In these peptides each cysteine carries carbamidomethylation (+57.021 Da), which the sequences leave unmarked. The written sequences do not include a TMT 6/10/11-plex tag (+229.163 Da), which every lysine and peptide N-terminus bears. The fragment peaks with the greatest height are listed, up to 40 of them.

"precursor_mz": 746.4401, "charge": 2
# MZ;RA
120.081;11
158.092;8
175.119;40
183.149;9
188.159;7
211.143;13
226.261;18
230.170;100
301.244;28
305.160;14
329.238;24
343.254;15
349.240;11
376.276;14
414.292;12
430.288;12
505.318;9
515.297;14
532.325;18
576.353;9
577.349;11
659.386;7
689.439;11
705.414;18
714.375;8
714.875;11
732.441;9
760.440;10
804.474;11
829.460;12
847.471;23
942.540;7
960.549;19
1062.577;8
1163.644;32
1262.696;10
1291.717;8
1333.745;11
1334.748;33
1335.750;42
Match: VTTQTSLPLFR (firm)
PTMs: only the fixed ones
Precursor error: -0.2 ppm
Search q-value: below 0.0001
From protein: Sorting nexin-1 (SNX1, Q13596)
Precursor neutral mass: 1490.866 Da
Order not shown by the fragments: T3-Q4, P8-F10
Annotated peaks:
- 120.08: imm(F)
- 158.09: y1-NH3+
- 175.12: y1+
- 183.15: internal-LP-CO
- 211.14: internal-LP
- 230.17: intact tag
- 301.24: a1+
- 305.16: y2-NH3+
- 329.24: b1+
- 430.29: b2+
- 515.30: y4-NH3+
- 532.33: y4+
- 659.39: b4+
- 732.44: y6+
- 760.44: b5+
- 829.46: b6-H2O+
- 847.47: b6+
- 942.54: b7-H2O+
- 960.55: b7+
- 1062.58: y9+
- 1163.64: y10+

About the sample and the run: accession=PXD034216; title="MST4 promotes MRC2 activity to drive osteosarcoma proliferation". The sample is from Homo sapiens. Digestion was done with trypsin. The instrument was Orbitrap Fusion, and the fragmentation method was HCD.